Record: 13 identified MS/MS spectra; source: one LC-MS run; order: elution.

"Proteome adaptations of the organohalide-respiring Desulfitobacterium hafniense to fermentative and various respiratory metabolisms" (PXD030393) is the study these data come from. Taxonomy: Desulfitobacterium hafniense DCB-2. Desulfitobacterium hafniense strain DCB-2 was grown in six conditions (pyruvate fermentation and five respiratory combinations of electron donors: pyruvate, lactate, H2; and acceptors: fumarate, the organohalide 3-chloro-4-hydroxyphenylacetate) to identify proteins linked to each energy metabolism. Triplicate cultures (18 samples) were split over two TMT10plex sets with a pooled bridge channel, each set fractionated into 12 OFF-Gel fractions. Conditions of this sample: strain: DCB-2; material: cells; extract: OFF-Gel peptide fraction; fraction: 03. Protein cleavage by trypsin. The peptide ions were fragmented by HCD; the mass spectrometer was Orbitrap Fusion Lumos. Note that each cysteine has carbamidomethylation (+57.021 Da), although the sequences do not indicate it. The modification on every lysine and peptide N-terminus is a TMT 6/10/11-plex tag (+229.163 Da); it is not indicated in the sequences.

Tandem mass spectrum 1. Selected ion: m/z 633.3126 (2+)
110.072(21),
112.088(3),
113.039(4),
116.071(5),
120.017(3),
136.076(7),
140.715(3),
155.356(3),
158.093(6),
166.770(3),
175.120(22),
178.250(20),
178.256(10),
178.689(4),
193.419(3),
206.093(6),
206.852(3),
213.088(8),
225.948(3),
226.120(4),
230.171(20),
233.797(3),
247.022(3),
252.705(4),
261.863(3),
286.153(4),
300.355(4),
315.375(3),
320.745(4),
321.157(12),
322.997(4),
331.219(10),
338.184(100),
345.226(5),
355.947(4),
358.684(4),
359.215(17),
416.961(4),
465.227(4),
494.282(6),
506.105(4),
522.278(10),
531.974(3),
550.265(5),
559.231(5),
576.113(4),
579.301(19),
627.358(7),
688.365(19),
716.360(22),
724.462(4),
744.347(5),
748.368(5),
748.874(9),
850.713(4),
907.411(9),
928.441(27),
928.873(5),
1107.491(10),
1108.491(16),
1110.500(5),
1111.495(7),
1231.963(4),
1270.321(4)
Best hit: EYGHPDYR [99%]
PTMs: only the fixed ones
Organism: Desulfitobacterium hafniense
Identified fragments: 110.072 imm. H; 112.088 imm. R-NH3; 136.076 imm. Y; 158.093 y1-NH3; 175.120 y1; 213.088 internal PD; 230.171 whole tag; 321.157 y2-NH3; 331.219 a1; 338.184 y2; 358.684 b4++; 359.215 b1; 494.282 a2; 522.278 b2; 550.265 y4; 579.301 b3; 688.365 a4; 716.360 b4; 744.347 y6; 907.411 y7; 928.441 b6

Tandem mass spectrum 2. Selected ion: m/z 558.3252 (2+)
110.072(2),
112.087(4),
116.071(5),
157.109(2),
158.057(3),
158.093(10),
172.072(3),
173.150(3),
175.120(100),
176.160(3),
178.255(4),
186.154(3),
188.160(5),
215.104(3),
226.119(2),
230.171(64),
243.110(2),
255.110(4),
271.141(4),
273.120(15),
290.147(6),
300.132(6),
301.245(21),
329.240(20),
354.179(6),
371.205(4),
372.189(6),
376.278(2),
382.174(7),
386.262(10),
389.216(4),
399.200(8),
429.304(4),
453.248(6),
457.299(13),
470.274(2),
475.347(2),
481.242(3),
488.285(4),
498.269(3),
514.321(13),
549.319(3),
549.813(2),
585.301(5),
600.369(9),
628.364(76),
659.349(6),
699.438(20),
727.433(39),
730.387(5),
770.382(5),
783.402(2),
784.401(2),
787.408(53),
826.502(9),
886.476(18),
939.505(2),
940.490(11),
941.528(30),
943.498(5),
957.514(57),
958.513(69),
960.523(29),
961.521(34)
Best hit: VGAGNVVDR [99%]
PTMs: only the fixed ones
Organism: Desulfitobacterium hafniense
Identified fragments: 112.087 imm. R-NH3; 157.109 y1-H2O; 158.093 y1-NH3; 172.072 internal GN; 175.120 y1; 215.104 internal VD; 230.171 whole tag; 243.110 internal AGN; 271.141 internal GNV; 273.120 y2-NH3; 290.147 y2; 300.132 internal GAGN; 301.245 a1; 329.240 b1; 371.205 y3-H2O; 372.189 y3-NH3; 386.262 b2; 389.216 y3; 429.304 a3; 457.299 b3; 470.274 y4-H2O; 488.285 y4; 514.321 b4; 549.319 precursor-H2O++; 549.813 precursor-NH3++; 585.301 y5-NH3; 600.369 a5; 628.364 b5; 659.349 y6; 699.438 a6; 727.433 b6; 730.387 y7; 770.382 y8-NH3; 787.408 y8; 826.502 b7; 941.528 b8

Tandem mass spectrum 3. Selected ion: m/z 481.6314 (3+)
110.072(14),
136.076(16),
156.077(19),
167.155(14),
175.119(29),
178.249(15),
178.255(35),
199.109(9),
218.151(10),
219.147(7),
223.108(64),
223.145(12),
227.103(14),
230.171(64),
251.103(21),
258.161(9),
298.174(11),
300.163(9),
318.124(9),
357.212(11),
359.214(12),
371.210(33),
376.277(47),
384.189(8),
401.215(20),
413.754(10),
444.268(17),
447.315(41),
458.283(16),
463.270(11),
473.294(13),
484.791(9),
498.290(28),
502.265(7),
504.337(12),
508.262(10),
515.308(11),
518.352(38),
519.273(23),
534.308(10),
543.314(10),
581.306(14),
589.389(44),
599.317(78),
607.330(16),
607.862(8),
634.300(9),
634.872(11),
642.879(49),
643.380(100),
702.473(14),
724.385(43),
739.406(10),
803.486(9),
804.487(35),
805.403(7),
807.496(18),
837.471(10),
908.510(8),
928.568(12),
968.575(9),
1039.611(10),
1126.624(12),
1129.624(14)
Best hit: ERPEIAAAK [99%]
PTMs: only the fixed ones
Organism: Desulfitobacterium hafniense
Identified fragments: 230.171 whole tag; 258.161 b2++; 298.174 b3-NH3++; 359.214 b1; 371.210 b4++; 376.277 y1; 447.315 y2; 463.270 b6++; 498.290 b2-NH3; 518.352 y3; 534.308 b8++; 589.389 y4; 702.473 y5; 724.385 b4-NH3; 837.471 b5-NH3; 908.510 b6-NH3; 928.568 y7

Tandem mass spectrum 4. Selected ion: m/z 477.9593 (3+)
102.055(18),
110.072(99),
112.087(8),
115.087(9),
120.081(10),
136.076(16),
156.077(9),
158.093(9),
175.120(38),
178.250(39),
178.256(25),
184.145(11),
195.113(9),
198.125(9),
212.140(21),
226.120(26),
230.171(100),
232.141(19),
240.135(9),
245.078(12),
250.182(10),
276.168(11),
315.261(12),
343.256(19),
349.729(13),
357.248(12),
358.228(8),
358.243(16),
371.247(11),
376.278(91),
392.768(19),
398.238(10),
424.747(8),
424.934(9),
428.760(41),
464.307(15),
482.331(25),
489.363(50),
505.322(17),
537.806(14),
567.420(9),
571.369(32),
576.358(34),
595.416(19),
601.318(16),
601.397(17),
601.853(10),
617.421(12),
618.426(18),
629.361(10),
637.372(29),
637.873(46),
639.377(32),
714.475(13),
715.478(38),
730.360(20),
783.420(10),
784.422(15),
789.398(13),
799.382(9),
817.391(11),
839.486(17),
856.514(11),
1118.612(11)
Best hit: LRIEDAEK [99%]
PTMs: only the fixed ones
Organism: Desulfitobacterium hafniense
Identified fragments: 102.055 imm. E; 112.087 imm. R-NH3; 230.171 whole tag; 250.182 b2++; 315.261 a1; 343.256 b1; 371.247 b4++; 376.278 y1; 428.760 b5++; 482.331 b2-NH3; 505.322 y2; 576.358 y3; 595.416 b3-NH3; 839.486 b5-NH3; 856.514 b5

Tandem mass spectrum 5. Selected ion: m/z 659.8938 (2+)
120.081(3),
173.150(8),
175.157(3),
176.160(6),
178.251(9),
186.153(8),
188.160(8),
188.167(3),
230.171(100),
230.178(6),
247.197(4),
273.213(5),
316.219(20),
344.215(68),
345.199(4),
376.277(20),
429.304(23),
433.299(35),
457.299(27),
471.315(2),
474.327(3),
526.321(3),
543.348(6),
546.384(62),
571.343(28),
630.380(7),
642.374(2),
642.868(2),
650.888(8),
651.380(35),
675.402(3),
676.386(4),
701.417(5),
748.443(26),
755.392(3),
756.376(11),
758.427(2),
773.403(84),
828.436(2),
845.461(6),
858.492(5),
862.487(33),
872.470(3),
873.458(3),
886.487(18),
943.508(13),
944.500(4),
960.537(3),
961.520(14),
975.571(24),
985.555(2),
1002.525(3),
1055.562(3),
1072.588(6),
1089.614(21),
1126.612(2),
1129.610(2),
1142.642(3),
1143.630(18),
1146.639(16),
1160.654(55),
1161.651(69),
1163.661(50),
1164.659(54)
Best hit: NLNSDLGK [99%]
PTMs: only the fixed ones
Organism: Desulfitobacterium hafniense
Identified fragments: 230.171 whole tag; 316.219 a1; 344.215 b1; 376.277 y1; 429.304 a2; 433.299 y2; 457.299 b2; 543.348 a3; 546.384 y3; 571.343 b3; 650.888 precursor-H2O++; 651.380 precursor-NH3++; 748.443 y5; 755.392 b5-H2O; 756.376 b5-NH3; 773.403 b5; 845.461 y6-NH3; 858.492 a6; 862.487 y6; 886.487 b6; 943.508 b7; 975.571 y7

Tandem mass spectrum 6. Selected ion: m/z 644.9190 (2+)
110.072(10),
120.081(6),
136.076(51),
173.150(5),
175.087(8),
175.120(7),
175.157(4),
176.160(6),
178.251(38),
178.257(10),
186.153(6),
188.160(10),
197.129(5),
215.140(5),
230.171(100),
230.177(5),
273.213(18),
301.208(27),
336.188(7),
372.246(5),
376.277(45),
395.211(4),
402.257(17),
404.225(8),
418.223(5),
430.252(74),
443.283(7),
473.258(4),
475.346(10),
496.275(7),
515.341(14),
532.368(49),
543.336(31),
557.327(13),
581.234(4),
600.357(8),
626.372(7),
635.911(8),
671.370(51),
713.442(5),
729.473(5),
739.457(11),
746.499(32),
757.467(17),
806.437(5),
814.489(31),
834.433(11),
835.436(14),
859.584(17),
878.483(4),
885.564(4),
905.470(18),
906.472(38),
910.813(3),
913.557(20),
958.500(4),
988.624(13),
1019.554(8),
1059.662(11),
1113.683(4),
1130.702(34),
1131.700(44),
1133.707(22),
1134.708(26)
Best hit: AEITIGVK [99%]
PTMs: only the fixed ones
Organism: Desulfitobacterium hafniense
Identified fragments: 197.129 internal IT-H2O; 215.140 internal IT; 230.171 whole tag; 273.213 a1; 301.208 b1; 376.277 y1; 402.257 a2; 430.252 b2; 475.346 y2; 515.341 a3; 532.368 y3; 543.336 b3; 626.372 b4-H2O; 635.911 precursor-H2O++; 729.473 y5-NH3; 739.457 b5-H2O; 746.499 y5; 757.467 b5; 814.489 b6; 859.584 y6; 885.564 a7; 913.557 b7; 988.624 y7

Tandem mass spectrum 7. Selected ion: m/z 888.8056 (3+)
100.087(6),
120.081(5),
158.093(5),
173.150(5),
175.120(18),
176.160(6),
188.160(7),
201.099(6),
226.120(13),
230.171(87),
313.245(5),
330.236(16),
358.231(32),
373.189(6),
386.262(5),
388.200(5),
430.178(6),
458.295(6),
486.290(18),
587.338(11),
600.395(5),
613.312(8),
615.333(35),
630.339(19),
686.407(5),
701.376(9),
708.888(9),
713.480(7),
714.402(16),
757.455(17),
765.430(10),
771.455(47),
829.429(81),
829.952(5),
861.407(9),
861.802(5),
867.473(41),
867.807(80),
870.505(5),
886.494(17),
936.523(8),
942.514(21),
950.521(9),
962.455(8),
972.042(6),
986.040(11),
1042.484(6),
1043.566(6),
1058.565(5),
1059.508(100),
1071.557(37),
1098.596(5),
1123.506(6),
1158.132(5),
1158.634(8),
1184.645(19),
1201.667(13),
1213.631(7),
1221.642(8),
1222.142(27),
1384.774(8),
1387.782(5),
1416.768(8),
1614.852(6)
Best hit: QQEVDIELKPTCAPQFM[Oxidation]R [99%]
PTMs: oxidation on M17
Organism: Desulfitobacterium hafniense
Identified fragments: 120.081 imm. F; 158.093 y1-NH3; 175.120 y1; 230.171 whole tag; 330.236 a1; 358.231 b1; 373.189 internal PQF; 430.178 internal PTCA; 458.295 a2; 486.290 b2; 587.338 a3; 600.395 internal ELK; 615.333 b3; 630.339 y5-CH4SO; 686.407 a4; 701.376 y6-CH4SO; 713.480 internal IELK; 714.402 b4; 771.455 b9++; 829.429 b5; 861.407 y7-CH4SO; 867.473 precursor-CH4SO+++; 867.807 precursor-CH4SO+++ iso1; 870.505 b11++; 942.514 b6; 950.521 b12++; 962.455 y8-CH4SO; 986.040 b13++; 1043.566 a7; 1059.508 y9-CH4SO; 1071.557 b7; 1098.596 b15++; 1123.506 y9; 1184.645 b8; 1416.768 y10-CH4SO

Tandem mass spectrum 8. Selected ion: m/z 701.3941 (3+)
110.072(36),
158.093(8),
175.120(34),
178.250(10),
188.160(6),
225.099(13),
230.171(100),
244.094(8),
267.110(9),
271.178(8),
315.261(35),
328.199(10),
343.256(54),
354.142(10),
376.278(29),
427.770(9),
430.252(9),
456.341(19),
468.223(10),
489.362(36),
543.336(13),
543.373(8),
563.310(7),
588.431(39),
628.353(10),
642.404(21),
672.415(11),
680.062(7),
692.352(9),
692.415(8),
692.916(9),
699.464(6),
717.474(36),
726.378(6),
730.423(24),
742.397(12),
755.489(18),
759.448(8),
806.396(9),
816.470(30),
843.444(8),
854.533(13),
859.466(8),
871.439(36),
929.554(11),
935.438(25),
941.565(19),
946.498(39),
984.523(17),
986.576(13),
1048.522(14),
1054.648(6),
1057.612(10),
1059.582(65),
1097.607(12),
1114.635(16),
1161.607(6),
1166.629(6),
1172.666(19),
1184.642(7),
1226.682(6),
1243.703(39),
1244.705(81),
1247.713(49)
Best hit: SM[Oxidation]VENELLSHEVLK [99%]
PTMs: oxidation on M2
Organism: Desulfitobacterium hafniense
Identified fragments: 110.072 imm. H; 230.171 whole tag; 354.142 internal SHE; 376.278 y1; 427.770 y5++; 489.362 y2; 563.310 b3; 588.431 y3; 628.353 b4-CH4SO; 680.062 precursor-CH4SO+++; 692.352 b4; 699.464 y4-H2O; 717.474 y4; 742.397 b5-CH4SO; 806.396 b5; 854.533 y5; 871.439 b6-CH4SO; 935.438 b6; 941.565 y6; 984.523 b7-CH4SO; 1048.522 b7; 1054.648 y7; 1097.607 b8-CH4SO; 1161.607 b8; 1184.642 b9-CH4SO

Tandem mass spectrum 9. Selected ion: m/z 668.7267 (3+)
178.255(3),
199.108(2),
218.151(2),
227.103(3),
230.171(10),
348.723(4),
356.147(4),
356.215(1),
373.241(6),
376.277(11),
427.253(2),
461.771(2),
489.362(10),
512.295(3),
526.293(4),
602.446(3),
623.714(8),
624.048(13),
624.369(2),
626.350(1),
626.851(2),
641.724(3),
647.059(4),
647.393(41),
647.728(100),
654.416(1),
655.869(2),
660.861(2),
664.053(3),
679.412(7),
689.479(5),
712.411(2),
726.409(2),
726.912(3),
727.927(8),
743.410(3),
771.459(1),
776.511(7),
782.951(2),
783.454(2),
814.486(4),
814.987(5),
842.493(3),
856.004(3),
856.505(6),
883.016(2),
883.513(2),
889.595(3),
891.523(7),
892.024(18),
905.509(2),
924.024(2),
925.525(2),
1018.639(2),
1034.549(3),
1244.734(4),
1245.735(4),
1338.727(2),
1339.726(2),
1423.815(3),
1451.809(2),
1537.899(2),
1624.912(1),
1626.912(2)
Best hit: M[Oxidation]NLRPEEISSIIK [90%]
PTMs: oxidation on M1
Organism: Desulfitobacterium hafniense
Identified fragments: 230.171 whole tag; 376.277 y1; 427.253 b2-CH4SO; 489.362 y2; 602.446 y3; 647.393 precursor-CH4SO+++; 689.479 y4; 743.410 b4-NH3; 776.511 y5; 814.486 y12++; 814.987 y12++ iso1; 889.595 y6; 1018.639 y7; 1244.734 y9; 1245.735 y9 iso1; 1338.727 b10-CH4SO; 1339.726 b10-CH4SO iso1; 1451.809 b11-CH4SO

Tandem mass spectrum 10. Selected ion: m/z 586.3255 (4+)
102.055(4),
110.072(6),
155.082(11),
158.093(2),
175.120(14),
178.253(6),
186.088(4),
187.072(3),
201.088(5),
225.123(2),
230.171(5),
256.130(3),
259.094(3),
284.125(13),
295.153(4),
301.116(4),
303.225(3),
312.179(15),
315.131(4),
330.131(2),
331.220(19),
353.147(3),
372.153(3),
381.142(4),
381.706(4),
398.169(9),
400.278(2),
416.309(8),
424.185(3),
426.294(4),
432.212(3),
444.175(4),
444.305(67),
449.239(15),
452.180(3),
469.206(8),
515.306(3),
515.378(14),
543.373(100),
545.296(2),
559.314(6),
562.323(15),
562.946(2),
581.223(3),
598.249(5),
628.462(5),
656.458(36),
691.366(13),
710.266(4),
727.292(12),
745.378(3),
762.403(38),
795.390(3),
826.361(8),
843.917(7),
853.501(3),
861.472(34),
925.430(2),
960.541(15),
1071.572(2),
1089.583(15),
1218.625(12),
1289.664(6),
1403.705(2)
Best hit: TLVLPGENAEEVVAELHHR [99%]
PTMs: only the fixed ones
Organism: Desulfitobacterium hafniense
Identified fragments: 102.055 imm. E; 110.072 imm. H; 155.082 internal PG; 158.093 y1-NH3; 175.120 y1; 186.088 internal NA; 187.072 internal GE; 201.088 internal AE; 225.123 y3++; 230.171 whole tag; 259.094 internal EE; 284.125 internal PGE; 295.153 y2-NH3; 301.116 internal GEN; 303.225 a1; 312.179 y2; 315.131 internal ENA; 330.131 internal AEE; 331.220 b1; 372.153 internal GENA; 381.706 y6++; 398.169 internal PGEN; 416.309 a2; 426.294 b2-H2O; 432.212 y3-NH3; 444.175 internal ENAE; 444.305 b2; 449.239 y3; 469.206 internal PGENA; 515.378 a3; 543.373 b3; 545.296 y9++; 562.323 y4; 562.946 y15+++; 598.249 internal PGENAE; 628.462 a4; 656.458 b4; 691.366 y5; 745.378 y6-NH3; 762.403 y6; 795.390 y14++; 843.917 y15++; 861.472 y7; 960.541 y8; 1071.572 y9-H2O; 1089.583 y9; 1218.625 y10; 1289.664 y11; 1403.705 y12

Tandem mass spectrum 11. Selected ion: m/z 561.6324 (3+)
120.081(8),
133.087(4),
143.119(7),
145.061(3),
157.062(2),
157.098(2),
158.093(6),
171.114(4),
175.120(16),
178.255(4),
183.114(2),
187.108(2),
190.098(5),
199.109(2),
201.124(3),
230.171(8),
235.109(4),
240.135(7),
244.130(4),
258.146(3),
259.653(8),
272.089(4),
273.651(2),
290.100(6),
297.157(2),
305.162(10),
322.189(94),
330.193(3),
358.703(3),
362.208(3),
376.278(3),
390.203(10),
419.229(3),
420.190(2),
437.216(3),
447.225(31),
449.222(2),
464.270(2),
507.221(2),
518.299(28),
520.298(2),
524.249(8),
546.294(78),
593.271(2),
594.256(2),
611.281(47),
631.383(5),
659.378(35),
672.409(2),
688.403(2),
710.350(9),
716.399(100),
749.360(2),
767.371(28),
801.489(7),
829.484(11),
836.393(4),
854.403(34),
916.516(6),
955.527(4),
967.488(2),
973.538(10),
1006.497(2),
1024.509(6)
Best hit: CGVLGLSGVSSDFR [99%]
PTMs: only the fixed ones
Organism: Desulfitobacterium hafniense
Identified fragments: 120.081 imm. F; 143.119 internal LG-CO; 145.061 internal SG; 157.098 internal GV; 158.093 y1-NH3; 171.114 internal LG; 175.120 y1; 183.114 internal LS-H2O; 187.108 internal VS; 201.124 internal LS; 230.171 whole tag; 240.135 internal GLS-H2O; 244.130 internal SGV; 258.146 internal GLS; 272.089 internal SSD-H2O; 290.100 internal SSD; 305.162 y2-NH3; 322.189 y2; 362.208 a1; 390.203 b1; 419.229 a2; 420.190 y3-NH3; 437.216 y3; 447.225 b2; 507.221 y4-NH3; 518.299 a3; 524.249 y4; 546.294 b3; 593.271 y5-H2O; 594.256 y5-NH3; 611.281 y5; 631.383 a4; 659.378 b4; 688.403 a5; 710.350 y6; 716.399 b5; 749.360 y7-H2O; 767.371 y7; 801.489 a6; 829.484 b6; 836.393 y8-H2O; 854.403 y8; 916.516 b7; 955.527 b8-H2O; 967.488 y9; 973.538 b8; 1006.497 y10-H2O; 1024.509 y10

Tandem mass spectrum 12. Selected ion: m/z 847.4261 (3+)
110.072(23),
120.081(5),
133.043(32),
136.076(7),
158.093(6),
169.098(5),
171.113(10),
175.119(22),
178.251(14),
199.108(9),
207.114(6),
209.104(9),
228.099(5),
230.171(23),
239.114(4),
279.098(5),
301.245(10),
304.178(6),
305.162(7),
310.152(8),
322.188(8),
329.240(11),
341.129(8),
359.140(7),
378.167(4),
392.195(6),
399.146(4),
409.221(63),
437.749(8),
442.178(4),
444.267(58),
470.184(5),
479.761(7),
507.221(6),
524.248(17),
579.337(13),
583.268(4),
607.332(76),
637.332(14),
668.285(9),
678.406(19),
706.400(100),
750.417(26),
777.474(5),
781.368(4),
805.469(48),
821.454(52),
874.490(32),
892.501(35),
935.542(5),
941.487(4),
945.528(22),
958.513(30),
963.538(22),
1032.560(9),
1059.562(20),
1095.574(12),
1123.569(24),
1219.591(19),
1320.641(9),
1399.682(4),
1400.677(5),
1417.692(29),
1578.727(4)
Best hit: VDYVVSACPTCTHALIDSFR [99%]
PTMs: only the fixed ones
Organism: Desulfitobacterium hafniense
Identified fragments: 110.072 imm. H; 120.081 imm. F; 133.043 imm. C(cam); 136.076 imm. Y; 158.093 y1-NH3; 171.113 internal PT-CO; 175.119 y1; 199.108 internal PT; 209.104 internal HA; 230.171 whole tag; 239.114 internal TH; 279.098 internal DY; 301.245 a1; 304.178 y2-H2O; 305.162 y2-NH3; 310.152 internal THA; 322.188 y2; 329.240 b1; 341.129 internal CPT-H2O; 359.140 internal CPT; 378.167 internal DYV; 392.195 y3-NH3; 399.146 internal CTH; 409.221 y3; 444.267 b2; 470.184 internal CTHA; 479.761 y8++; 507.221 y4-NH3; 524.248 y4; 579.337 a3; 607.332 b3; 637.332 y5; 668.285 internal PTCTHA; 678.406 a4; 706.400 b4; 750.417 y6; 777.474 a5; 805.469 b5; 821.454 y7; 874.490 b6-H2O; 892.501 b6; 935.542 a7; 941.487 y8-NH3; 945.528 b7-H2O; 958.513 y8; 963.538 b7; 1059.562 y9; 1095.574 a8; 1123.569 b8; 1219.591 y10; 1320.641 y11; 1399.682 y12-H2O; 1400.677 y12-NH3; 1417.692 y12

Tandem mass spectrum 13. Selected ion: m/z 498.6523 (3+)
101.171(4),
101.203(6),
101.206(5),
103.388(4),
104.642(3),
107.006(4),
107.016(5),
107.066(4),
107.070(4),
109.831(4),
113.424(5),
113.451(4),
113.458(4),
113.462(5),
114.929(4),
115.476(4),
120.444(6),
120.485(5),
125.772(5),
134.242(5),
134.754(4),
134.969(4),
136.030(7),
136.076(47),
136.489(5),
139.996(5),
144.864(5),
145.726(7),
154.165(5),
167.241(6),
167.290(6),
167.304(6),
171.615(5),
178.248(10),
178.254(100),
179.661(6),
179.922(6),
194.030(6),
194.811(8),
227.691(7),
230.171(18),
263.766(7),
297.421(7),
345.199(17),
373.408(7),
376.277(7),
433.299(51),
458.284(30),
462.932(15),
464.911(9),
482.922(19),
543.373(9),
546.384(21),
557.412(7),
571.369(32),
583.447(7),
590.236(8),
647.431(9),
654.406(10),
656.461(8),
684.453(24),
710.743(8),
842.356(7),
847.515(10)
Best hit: DLILYTIGK [99%]
PTMs: only the fixed ones
Organism: Desulfitobacterium hafniense
Identified fragments: 136.076 imm. Y; 230.171 whole tag; 345.199 b1; 376.277 y1; 433.299 y2; 458.284 b2; 543.373 a3; 546.384 y3; 571.369 b3; 647.431 y4; 656.461 a4; 684.453 b4; 847.515 b5